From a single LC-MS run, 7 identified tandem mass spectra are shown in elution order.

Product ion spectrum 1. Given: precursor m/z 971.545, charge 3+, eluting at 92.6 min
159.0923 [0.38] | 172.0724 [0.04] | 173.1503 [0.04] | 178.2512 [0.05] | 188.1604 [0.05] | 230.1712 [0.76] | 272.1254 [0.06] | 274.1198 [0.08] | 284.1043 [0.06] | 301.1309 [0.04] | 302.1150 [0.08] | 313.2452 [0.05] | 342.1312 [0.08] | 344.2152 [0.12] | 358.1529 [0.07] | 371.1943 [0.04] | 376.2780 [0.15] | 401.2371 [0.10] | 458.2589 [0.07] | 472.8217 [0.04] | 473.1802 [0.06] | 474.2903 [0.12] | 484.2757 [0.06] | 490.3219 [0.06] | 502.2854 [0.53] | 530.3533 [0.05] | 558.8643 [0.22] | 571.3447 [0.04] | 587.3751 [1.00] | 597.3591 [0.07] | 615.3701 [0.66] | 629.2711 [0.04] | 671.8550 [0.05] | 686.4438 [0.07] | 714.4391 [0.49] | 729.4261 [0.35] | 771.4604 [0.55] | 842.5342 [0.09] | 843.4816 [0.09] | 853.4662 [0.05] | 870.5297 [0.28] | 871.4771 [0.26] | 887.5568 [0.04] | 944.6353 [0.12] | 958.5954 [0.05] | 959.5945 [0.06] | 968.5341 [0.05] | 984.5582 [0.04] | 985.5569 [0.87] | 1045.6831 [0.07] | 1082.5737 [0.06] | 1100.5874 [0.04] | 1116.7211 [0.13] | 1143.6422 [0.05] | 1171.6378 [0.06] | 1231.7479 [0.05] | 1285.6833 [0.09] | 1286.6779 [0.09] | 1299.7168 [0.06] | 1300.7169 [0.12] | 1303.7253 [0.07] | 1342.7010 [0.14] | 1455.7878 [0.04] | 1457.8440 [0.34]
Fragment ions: 376.2780: y1, 490.3219: y2, 587.3751: y3, 944.6353: y4, 472.8217: y4++, 1045.6831: y5, 1116.7211: y6, 558.8643: y6++, 1231.7479: y7, 1457.8440: y9, 729.4261: y9++, 344.2152: b1, 401.2371: b2, 502.2854: b3, 615.3701: b4, 714.4391: b5, 771.4604: b6, 870.5297: b7, 985.5569: b8, 1171.6378: b9, 1285.6833: b10, 1342.7010: b11, 1455.7878: b12, 484.2757: b3-H2O, 597.3591: b4-H2O, 968.5341: b8-NH3, 474.2903: a3, 686.4438: a5, 842.5342: a7, 1143.6422: a9, 172.0724: internal NG, 272.1254: internal GVD, 274.1198: internal DW-CO, 301.1309: internal WN, 302.1150: internal DW, 342.1312: internal PED, 358.1529: internal WNG, 371.1943: internal VGVD, 473.1802: internal DWNG, 530.3533: internal ATK(+229.16), 871.4771: internal PEDATK(+229.16), 159.0923: imm W, 230.1712: tag ion, 1286.6779: b10 isotope
Candidate peptides:
  (+229.16)-NGTIVGVDWNGIPEDATK(+229.16)PNK(+229.16) | 0.99
Calculated monoisotopic mass: 2911.6012 Da; Source protein: Major membrane immunogen, membrane-anchored lipoprotein (Dhaf_1503, B8FP30)

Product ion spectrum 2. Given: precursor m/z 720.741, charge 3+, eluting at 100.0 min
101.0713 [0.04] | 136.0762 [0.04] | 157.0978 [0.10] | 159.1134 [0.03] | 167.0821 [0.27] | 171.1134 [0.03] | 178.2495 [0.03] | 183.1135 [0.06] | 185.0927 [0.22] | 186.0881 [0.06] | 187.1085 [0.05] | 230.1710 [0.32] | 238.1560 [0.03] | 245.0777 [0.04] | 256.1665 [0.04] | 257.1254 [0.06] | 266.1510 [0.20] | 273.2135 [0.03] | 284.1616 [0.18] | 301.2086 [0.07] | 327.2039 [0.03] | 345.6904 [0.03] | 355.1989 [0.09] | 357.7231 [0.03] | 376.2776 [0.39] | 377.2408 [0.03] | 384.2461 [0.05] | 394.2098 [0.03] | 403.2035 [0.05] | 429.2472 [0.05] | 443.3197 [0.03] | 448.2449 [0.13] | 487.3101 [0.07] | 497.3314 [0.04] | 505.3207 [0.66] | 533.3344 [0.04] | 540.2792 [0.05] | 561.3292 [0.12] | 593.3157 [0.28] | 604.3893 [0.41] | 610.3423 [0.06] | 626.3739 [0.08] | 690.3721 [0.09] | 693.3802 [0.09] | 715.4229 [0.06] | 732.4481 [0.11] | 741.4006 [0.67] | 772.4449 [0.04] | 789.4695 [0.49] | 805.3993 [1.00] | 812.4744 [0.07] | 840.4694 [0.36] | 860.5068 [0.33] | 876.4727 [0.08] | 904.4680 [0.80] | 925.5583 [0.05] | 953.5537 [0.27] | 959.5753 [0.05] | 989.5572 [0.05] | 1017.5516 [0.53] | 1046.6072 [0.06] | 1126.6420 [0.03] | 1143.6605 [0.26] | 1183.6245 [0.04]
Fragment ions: 376.2776: y1, 505.3207: y2, 604.3893: y3, 732.4481: y4, 789.4695: y5, 860.5068: y6, 959.5753: y7, 1046.6072: y8, 1143.6605: y9, 301.2086: b1, 448.2449: b2, 561.3292: b3, 690.3721: b4, 805.3993: b5, 904.4680: b6, 1017.5516: b7, 487.3101: y2-H2O, 715.4229: y4-NH3, 357.7231: y4-H2O++, 772.4449: y5-NH3, 1126.6420: y9-NH3, 384.2461: b2-CH4SO, 497.3314: b3-CH4SO, 626.3739: b4-CH4SO, 741.4006: b5-CH4SO, 840.4694: b6-CH4SO, 953.5537: b7-CH4SO, 1183.6245: b9-H2O, 273.2135: a1, 533.3344: a3, 876.4727: a6, 989.5572: a7, 157.0978: internal PS-CO, 159.1134: internal SV-CO, 167.0821: internal PS-H2O, 171.1134: internal VA, 185.0927: internal PS, 186.0881: internal GQ, 187.1085: internal SV, 245.0777: internal ED, 257.1254: internal AGQ, 266.1510: internal PSV-H2O, 284.1616: internal PSV, 355.1989: internal PSVA, 540.2792: internal PSVAGQ, 101.0713: imm Q, 230.1710: tag ion
Candidate peptides:
  (+229.16)-AM(+15.99)IEDVIPSVAGQVEK(+229.16) | 0.99
Calculated monoisotopic mass: 2159.1914 Da; Source protein: Type I-B CRISPR-associated protein Cas8b/Csh1 (Dhaf_3939, B8FSG5)

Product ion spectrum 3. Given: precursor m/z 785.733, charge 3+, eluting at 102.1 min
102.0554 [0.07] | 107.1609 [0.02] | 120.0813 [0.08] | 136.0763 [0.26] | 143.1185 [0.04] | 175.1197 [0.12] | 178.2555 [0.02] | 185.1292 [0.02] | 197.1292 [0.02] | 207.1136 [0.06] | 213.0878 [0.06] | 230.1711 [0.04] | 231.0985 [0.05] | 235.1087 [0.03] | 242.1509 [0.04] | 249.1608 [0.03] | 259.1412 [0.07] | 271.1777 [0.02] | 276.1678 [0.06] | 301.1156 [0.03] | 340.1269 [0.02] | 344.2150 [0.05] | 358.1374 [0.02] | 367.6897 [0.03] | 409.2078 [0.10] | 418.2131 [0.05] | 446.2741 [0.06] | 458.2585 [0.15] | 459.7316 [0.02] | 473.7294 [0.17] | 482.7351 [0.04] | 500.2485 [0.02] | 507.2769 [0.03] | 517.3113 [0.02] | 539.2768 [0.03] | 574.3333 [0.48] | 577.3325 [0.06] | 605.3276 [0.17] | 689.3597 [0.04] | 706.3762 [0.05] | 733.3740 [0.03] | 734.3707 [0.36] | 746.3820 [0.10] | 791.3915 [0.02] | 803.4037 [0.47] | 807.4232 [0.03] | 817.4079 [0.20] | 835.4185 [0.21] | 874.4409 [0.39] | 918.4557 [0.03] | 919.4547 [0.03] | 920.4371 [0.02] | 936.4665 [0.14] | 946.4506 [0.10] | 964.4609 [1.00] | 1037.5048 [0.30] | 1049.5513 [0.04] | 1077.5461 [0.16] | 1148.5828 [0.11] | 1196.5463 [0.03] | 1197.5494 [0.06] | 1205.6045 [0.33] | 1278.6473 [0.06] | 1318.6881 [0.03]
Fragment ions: 175.1197: y1, 276.1678: y2, 446.2741: y4, 517.3113: y5, 574.3333: y6, 689.3597: y7, 746.3820: y8, 803.4037: y9, 874.4409: y10, 1037.5048: y11, 1278.6473: y14, 344.2150: b1, 458.2585: b2, 605.3276: b3, 734.3707: b4, 835.4185: b5, 964.4609: b6, 1077.5461: b7, 1148.5828: b8, 1205.6045: b9, 1318.6881: b10, 259.1412: y2-NH3, 817.4079: b5-H2O, 946.4506: b6-H2O, 577.3325: a3, 706.3762: a4, 807.4232: a5, 936.4665: a6, 1049.5513: a7, 185.1292: internal IA, 207.1136: internal YA-CO, 213.0878: internal ET-H2O, 231.0985: internal ET, 235.1087: internal YA, 242.1509: internal IAG, 301.1156: internal AGGD, 102.0554: imm E, 120.0813: imm F, 136.0763: imm Y, 230.1711: tag ion
Candidate peptides:
  (+229.16)-NNFETEIAGLYAGGDGAGITR | 0.99
Calculated monoisotopic mass: 2354.1705 Da; Source protein: FAD-dependent protein C-terminal domain-containing protein (Dhaf_1155, B8G0Z9)

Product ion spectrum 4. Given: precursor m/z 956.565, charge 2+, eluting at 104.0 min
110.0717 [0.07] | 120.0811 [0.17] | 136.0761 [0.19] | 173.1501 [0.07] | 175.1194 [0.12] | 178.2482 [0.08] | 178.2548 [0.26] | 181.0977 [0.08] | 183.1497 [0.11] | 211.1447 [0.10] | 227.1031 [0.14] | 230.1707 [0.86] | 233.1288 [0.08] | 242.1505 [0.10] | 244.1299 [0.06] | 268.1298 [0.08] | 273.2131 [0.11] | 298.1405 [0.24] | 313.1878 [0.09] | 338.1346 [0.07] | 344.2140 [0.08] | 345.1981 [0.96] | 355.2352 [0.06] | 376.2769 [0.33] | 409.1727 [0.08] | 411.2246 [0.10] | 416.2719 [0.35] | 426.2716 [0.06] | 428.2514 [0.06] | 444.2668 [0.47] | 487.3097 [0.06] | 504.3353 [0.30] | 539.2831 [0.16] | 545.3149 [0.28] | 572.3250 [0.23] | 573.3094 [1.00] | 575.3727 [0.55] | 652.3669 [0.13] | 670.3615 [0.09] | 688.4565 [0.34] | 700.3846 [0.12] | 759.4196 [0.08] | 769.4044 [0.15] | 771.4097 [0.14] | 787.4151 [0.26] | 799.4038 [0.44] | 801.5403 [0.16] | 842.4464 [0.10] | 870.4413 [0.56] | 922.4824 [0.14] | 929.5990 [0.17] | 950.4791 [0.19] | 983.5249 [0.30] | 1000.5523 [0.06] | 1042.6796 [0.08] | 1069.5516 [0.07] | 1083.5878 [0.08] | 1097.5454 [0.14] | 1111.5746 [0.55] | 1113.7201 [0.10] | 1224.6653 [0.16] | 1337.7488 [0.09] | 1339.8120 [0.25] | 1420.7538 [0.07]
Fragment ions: 376.2769: y1, 504.3353: y2, 575.3727: y3, 688.4565: y4, 801.5403: y5, 929.5990: y6, 1042.6796: y7, 1113.7201: y8, 1339.8120: y10, 345.1981: b1, 444.2668: b2, 573.3094: b3, 670.3615: b4, 799.4038: b5, 870.4413: b6, 983.5249: b7, 1111.5746: b8, 1224.6653: b9, 1337.7488: b10, 487.3097: y2-NH3, 416.2719: a2, 545.3149: a3, 771.4097: a5, 842.4464: a6, 1083.5878: a8, 227.1031: internal EP, 242.1505: internal LQ, 298.1405: internal PEA, 313.1878: internal ALQ, 355.2352: internal LQI, 411.2246: internal PEAL, 426.2716: internal ALQI, 539.2831: internal PEALQ, 652.3669: internal PEALQI, 230.1707: tag ion
Candidate peptides:
  (+229.16)-DVEPEALQIIAQK(+229.16) | 0.99
Calculated monoisotopic mass: 1911.1083 Da; Source protein: DNA-directed DNA polymerase (Dhaf_0050, B8FY14)

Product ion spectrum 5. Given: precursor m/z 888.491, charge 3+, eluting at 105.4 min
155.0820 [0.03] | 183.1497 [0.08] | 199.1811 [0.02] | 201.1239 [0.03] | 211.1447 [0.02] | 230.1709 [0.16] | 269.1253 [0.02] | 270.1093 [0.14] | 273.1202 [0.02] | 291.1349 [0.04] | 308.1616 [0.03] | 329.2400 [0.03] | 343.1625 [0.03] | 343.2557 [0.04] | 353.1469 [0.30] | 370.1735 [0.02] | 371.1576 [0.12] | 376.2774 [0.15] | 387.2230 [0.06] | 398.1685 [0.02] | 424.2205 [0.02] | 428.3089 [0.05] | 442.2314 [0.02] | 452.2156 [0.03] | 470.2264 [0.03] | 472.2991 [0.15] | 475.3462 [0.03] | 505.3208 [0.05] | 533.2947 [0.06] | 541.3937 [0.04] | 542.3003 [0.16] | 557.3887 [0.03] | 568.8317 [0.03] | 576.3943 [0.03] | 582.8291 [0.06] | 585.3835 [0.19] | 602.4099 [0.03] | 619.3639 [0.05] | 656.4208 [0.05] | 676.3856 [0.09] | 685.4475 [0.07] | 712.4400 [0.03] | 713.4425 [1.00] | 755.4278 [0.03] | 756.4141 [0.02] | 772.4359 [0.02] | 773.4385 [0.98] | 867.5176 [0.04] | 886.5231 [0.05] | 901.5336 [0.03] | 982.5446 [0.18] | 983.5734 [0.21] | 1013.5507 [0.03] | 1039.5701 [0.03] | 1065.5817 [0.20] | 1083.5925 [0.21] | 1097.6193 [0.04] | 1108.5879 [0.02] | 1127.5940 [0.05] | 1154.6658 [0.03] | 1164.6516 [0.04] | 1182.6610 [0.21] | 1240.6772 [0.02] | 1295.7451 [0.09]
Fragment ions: 376.2774: y1, 475.3462: y2, 576.3943: y3, 329.2400: b1, 428.3089: b2, 541.3937: b3, 656.4208: b4, 1013.5507: b7, 1127.5940: b8, 1240.6772: b9, 901.5336: y7-CH4SO, 230.1709: tag ion
Candidate peptides:
  (+229.16)-VVIDNQDNLPLTFGM(+15.99)NATVK(+229.16) | 0.90
Calculated monoisotopic mass: 2662.4406 Da; Source protein: Secretion protein HlyD family protein (Dhaf_2016, B8FRD8)
Probably co-isolated: (+229.16)-IEIQPGDTVIISANPIPGNEK(+229.16), 3+, precursor 888.51. Ions: 472.2991: b2, 505.3208: y2, 585.3835: b3, 619.3639: y3, 676.3856: y4, 713.4425: b4, 773.4385: y5, 867.5176: b6, 886.5231: y6, 982.5446: b7, 983.5734: y7, 1083.5925: b8, 1097.6193: y8, 1182.6610: b9, 1295.7451: b10

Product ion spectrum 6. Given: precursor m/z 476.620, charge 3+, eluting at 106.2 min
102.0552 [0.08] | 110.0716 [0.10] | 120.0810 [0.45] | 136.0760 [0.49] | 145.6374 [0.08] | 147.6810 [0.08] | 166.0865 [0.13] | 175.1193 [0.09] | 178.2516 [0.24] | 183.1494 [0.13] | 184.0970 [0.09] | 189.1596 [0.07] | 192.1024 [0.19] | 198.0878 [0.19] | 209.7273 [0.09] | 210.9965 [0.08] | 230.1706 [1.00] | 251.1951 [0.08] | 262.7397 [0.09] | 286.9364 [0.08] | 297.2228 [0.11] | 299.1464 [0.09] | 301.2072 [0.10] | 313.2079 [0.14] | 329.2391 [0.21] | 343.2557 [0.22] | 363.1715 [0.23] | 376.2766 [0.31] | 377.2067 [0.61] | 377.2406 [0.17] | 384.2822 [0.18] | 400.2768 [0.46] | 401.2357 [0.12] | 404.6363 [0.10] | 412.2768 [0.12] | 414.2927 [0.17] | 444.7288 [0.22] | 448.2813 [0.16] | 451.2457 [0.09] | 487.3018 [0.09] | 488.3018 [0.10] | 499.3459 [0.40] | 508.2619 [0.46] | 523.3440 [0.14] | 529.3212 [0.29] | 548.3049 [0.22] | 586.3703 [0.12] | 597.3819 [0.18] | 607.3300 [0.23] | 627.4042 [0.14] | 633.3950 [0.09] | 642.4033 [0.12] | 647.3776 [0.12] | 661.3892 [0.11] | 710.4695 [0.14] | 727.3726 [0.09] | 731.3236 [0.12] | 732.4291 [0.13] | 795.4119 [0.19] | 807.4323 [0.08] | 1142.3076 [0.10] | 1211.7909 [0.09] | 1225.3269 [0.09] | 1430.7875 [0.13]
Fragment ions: 175.1193: y1, 487.3018: y4, 586.3703: y5, 301.2072: b1, 414.2927: b2, 529.3212: b3, 642.4033: b4, 102.0552: imm E, 230.1706: tag ion
Candidate peptides:
  (+229.16)-ALDIAEVLAQR | 0.90
Calculated monoisotopic mass: 1426.8347 Da; Source protein: 4Fe-4S ferredoxin-type domain-containing protein (Dhaf_4528, B8FWN1)

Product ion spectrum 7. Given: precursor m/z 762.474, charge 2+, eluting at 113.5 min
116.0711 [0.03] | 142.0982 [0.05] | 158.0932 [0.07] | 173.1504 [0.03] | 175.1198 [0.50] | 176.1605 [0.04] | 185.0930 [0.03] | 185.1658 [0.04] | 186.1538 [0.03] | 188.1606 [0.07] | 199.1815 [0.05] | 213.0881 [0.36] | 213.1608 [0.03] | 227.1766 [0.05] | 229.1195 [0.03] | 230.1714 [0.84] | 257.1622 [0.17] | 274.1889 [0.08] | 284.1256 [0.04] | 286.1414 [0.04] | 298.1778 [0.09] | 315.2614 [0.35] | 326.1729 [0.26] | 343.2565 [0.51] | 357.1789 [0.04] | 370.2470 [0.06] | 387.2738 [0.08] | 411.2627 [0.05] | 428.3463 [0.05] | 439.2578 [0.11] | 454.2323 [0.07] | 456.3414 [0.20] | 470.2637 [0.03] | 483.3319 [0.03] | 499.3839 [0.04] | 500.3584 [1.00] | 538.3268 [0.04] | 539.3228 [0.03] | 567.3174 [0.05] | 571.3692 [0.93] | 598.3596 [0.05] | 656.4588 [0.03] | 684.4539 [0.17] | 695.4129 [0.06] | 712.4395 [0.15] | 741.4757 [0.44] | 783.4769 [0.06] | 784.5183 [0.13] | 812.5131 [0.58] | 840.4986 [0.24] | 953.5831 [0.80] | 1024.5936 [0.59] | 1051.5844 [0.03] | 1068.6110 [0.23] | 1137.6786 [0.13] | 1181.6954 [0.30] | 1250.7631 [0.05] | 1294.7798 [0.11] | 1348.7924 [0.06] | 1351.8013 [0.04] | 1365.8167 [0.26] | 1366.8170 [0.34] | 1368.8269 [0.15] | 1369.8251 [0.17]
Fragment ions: 175.1198: y1, 274.1889: y2, 387.2738: y3, 500.3584: y4, 712.4395: y6, 783.4769: y7, 840.4986: y8, 953.5831: y9, 1068.6110: y10, 1181.6954: y11, 343.2565: b1, 456.3414: b2, 571.3692: b3, 684.4539: b4, 741.4757: b5, 812.5131: b6, 1024.5936: b8, 1137.6786: b9, 1250.7631: b10, 158.0932: y1-NH3, 257.1622: y2-NH3, 370.2470: y3-NH3, 483.3319: y4-NH3, 598.3596: y5-NH3, 695.4129: y6-NH3, 1051.5844: y10-NH3, 315.2614: a1, 428.3463: a2, 656.4588: a4, 784.5183: a6, 185.0930: internal PD-CO, 185.1658: internal IV-CO, 199.1815: internal II-CO, 213.0881: internal PD, 213.1608: internal IV, 227.1766: internal II, 229.1195: internal LD, 284.1256: internal APD, 286.1414: internal DLG, 326.1729: internal PDI, 357.1789: internal DLGA, 439.2578: internal PDII, 538.3268: internal PDIIV, 230.1714: tag ion
Candidate peptides:
  (+229.16)-LLDLGAPDIIVR | 0.99
Calculated monoisotopic mass: 1522.9286 Da; Source protein: DNA-directed RNA polymerase subunit beta' (rpoC, Q250N9)

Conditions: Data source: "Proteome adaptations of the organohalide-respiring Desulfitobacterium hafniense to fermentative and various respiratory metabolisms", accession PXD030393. The sample was prepared from Desulfitobacterium hafniense DCB-2. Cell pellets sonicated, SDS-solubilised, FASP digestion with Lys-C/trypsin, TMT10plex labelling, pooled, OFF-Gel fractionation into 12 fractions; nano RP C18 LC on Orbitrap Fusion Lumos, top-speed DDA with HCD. Conditions of this sample: strain: DCB-2; material: cells; extract: OFF-Gel peptide fraction; fraction: 01. Cleavage enzyme: trypsin. The instrument in this experiment was Orbitrap Fusion Lumos; ions were fragmented by HCD.